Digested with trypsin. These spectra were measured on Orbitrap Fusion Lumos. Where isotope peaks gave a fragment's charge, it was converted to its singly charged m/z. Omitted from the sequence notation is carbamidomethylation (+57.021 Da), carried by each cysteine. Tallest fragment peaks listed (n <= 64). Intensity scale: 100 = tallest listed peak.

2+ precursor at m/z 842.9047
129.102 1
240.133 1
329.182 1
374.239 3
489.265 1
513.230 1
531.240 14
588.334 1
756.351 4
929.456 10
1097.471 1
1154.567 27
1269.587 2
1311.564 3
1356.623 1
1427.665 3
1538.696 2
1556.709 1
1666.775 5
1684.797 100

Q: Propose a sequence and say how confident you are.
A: KEASDPQPEDVDGGLK
Confidence: high, 99%

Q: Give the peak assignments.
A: y4 at 374.239 | y5 at 489.265 | y6 at 588.334 | y9 at 929.456 | y11 at 1154.567 | y12 at 1269.587 | y13 at 1356.623 | y14 at 1427.665 | y15 at 1556.709 | b3 at 329.182 | b5 at 531.240 | b7 at 756.351 | b10 at 1097.471 | b12 at 1311.564 | b15 at 1538.696 | y1-H2O at 129.102 | b2-H2O at 240.133 | b5-H2O at 513.230 | p at 1684.797

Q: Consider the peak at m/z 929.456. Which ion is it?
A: The annotation at m/z 929.456 is y9, which stands for the last 9 residues (PEDVDGGLK), charge 1+.

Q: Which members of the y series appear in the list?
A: y4, y5, y6, y9, y11, y12, y13, y14 and y15.

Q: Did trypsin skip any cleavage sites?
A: Missed cleavages: 1; C-terminal to K1.